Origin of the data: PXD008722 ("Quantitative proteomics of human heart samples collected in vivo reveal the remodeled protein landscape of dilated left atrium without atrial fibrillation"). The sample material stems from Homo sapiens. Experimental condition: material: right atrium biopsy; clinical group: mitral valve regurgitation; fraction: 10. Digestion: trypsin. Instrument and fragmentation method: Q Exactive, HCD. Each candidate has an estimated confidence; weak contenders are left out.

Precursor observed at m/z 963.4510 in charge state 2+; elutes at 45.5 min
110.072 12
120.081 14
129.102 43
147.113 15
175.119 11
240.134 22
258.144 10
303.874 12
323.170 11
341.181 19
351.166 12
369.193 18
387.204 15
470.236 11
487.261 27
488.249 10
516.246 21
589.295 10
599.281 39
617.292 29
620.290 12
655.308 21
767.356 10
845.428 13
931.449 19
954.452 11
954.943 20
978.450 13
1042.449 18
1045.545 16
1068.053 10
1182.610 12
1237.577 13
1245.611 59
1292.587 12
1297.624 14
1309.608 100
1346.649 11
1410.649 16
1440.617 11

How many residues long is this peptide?
Residue count: 16.

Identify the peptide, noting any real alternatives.
* [-17.0265]-QKFETPGIM[+15.9949]QFTNEEK	99%

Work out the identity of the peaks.
1309.608 y11
1245.611 y11-CH4SO
129.102 y1-H2O
599.281 b5-H2O
617.292 b5
240.134 b2
655.308 y11^2
516.246 b4
954.943 precursor-NH3^2
931.449 precursor-CH4SO^2
1042.449 y8
369.193 b3-H2O
1410.649 y12
387.204 b3
147.113 y1
120.081 imm F
978.450 y8-CH4SO
620.290 y5
1292.587 y11-NH3
954.452 precursor-H2O^2
1346.649 y12-CH4SO
488.249 a4
258.144 y2-H2O
767.356 y6
589.295 a5